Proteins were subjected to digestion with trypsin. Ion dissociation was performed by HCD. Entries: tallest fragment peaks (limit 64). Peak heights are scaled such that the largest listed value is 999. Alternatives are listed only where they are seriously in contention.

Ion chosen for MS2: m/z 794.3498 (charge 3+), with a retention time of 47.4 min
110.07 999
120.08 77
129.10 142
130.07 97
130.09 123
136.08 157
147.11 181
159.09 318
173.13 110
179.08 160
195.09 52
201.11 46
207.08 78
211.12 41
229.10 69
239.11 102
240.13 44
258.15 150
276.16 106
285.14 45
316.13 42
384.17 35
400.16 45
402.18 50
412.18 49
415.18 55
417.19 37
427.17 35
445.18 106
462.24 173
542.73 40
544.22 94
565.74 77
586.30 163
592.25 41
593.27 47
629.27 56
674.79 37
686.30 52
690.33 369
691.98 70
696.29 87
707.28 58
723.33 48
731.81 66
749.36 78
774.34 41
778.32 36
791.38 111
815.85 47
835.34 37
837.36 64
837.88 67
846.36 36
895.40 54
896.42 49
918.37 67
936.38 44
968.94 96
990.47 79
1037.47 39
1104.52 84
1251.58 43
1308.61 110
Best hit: [+43.0058]-YTHFDAGTHGFNAQTPMWEK [85%]
Theoretical neutral mass: 2380.0331 Da | Bond coverage: 19 of 19 | Precursor neutral mass: 2380.028 Da | Stretches of unproven order: none
What each peak is:
110.07 999 H immonium
120.08 77 F immonium
129.10 142 y1-H2O
130.07 97 none
130.09 123 y1-NH3
136.08 157 Y immonium
147.11 181 y1
159.09 318 W immonium
173.13 110 none
179.08 160 a1
195.09 52 internal HG
201.11 46 internal PM-CO
207.08 78 b1
211.12 41 internal TH-CO
229.10 69 internal PM
239.11 102 internal TH
240.13 44 none
258.15 150 y2-H2O
276.16 106 y2
285.14 45 internal HF
316.13 42 internal WE
384.17 35 none
400.16 45 internal HFD
402.18 50 none
412.18 49 none
415.18 55 internal PMW
417.19 37 a3
427.17 35 b3-H2O
445.18 106 b3
462.24 173 y3
542.73 40 none
544.22 94 internal PMWE
565.74 77 b10^2
586.30 163 none
592.25 41 b4
593.27 47 y4
629.27 56 none
674.79 37 none
686.30 52 none
690.33 369 y5
691.98 70 y18^3
696.29 87 b12^2
707.28 58 b5
723.33 48 y12^2
731.81 66 b13^2
749.36 78 none
774.34 41 none
778.32 36 b6
791.38 111 y6
815.85 47 none
835.34 37 b7
837.36 64 b15-H2O^2
837.88 67 none
846.36 36 b15^2
895.40 54 y16^2
896.42 49 none
918.37 67 b8-H2O
936.38 44 b8
968.94 96 y17^2
990.47 79 y8
1037.47 39 y18^2
1104.52 84 y9
1251.58 43 y10
1308.61 110 y11